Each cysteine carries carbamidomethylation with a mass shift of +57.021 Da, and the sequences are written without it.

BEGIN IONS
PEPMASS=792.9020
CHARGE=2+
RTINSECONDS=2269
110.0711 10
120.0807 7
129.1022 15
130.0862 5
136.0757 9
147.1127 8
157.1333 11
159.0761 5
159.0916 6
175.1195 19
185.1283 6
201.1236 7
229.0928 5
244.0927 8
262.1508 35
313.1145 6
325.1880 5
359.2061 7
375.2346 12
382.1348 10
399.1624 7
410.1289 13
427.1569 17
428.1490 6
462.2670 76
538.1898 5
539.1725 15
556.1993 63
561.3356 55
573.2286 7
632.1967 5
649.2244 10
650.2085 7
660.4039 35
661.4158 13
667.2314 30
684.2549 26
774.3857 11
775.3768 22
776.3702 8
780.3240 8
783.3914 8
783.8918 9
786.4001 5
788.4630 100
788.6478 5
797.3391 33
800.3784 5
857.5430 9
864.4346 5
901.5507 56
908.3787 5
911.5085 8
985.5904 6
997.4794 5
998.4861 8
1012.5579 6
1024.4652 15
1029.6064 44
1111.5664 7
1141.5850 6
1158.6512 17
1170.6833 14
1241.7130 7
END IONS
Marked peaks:
  788.4630 y7
  462.2670 y4
  556.1993 b5
  901.5507 y8
  561.3356 y5
  1029.6064 y9
  262.1508 y2
  660.4039 y6
  797.3391 b7
  667.2314 b6-NH3
  684.2549 b6
  175.1195 y1
  1158.6512 y10
  427.1569 b4
  1024.4652 b9
  539.1725 b5-NH3
  410.1289 b4-NH3
  375.2346 y3
  783.8918 parent-H2O^2+
  244.0927 internal NE
  201.1236 internal SI
  399.1624 a4
  313.1145 b3
  908.3787 b8-NH3
  538.1898 b5-H2O
  229.0928 internal NN
Possible identities:
- [-17.0265]-QSNNEQIQVVSISR: 99%
Monoisotopic mass: 1583.7903 Da; Bonds covered: 11 of 13; Organism: Scophthalmus maximus; Precursor neutral mass: 1583.789 Da; Order not fixed by the main ion series: Q1-N3

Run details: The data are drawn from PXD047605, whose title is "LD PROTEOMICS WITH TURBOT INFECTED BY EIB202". The specimen is from Scophthalmus maximus. Recorded for this sample: material: liver lipid droplets; time: 48 hours post-injection; treatment: PBS injection (control). The protease here was trypsin. Fragment spectra were generated by HCD and measured on Q Exactive HF.